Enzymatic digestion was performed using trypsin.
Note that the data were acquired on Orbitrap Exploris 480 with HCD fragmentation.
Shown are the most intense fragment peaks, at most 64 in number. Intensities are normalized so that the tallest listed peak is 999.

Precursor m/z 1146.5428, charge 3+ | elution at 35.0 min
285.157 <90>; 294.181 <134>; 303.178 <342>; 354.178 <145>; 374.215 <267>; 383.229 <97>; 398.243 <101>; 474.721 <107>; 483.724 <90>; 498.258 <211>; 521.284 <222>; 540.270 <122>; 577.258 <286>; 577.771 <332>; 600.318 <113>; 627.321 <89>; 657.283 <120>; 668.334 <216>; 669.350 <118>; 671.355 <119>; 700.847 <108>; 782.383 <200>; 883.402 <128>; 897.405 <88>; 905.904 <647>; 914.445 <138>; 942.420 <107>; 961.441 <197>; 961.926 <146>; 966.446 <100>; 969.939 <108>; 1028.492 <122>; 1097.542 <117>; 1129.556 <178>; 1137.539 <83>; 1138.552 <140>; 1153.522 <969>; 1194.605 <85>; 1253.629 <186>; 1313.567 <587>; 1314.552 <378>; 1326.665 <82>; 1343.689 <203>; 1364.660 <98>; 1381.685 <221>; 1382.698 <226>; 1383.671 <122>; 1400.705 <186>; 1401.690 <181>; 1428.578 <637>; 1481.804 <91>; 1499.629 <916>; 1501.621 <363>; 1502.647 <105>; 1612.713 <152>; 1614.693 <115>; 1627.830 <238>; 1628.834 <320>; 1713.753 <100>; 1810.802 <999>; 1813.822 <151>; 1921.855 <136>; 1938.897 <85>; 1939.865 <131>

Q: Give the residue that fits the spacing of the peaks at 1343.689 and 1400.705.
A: gap=57.016; residue=glycine (G); residue mass=57.021

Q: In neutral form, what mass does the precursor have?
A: By the relation M = (m/z − 1.00728) × 3, M is 3436.607 Da.

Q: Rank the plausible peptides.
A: FVPQGAAGWNTTLGVQPTIADC[Carbamidomethyl]PNC[Carbamidomethyl]NFFAGAR
Confidence: 0.99

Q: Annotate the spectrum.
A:
- 285.16: GVQ internal
- 303.18: y3
- 354.18: PQGA internal
- 374.22: y4
- 383.23: PTIA internal
- 398.24: LGVQ internal
- 498.26: PTIAD internal
- 521.28: y5
- 577.26: y10^2
- 600.32: b6
- 657.28: y11^2
- 671.36: b7
- 782.38: y7
- 897.41: y16-NH3^2
- 905.90: y16^2
- 914.45: b9
- 942.42: y8
- 969.94: y17^2
- 1028.49: b10
- 1129.56: b11
- 1153.52: y10
- 1313.57: y11
- 1326.67: b13-NH3
- 1343.69: b13
- 1382.70: b14-H2O
- 1383.67: b14-NH3
- 1400.71: b14
- 1428.58: y12
- 1499.63: y13
- 1612.71: y14
- 1627.83: b16
- 1628.83: b16+i
- 1713.75: y15
- 1810.80: y16
- 1921.86: y17-NH3
- 1938.90: y17

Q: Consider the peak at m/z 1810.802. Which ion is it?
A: m/z 1810.802 represents y16, namely the last 16 residues (PTIADCPNCNFFAGAR), charge 1+.

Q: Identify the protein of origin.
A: Type IV major pilin protein PilA (pilA, Q59589), residues 138 to 169.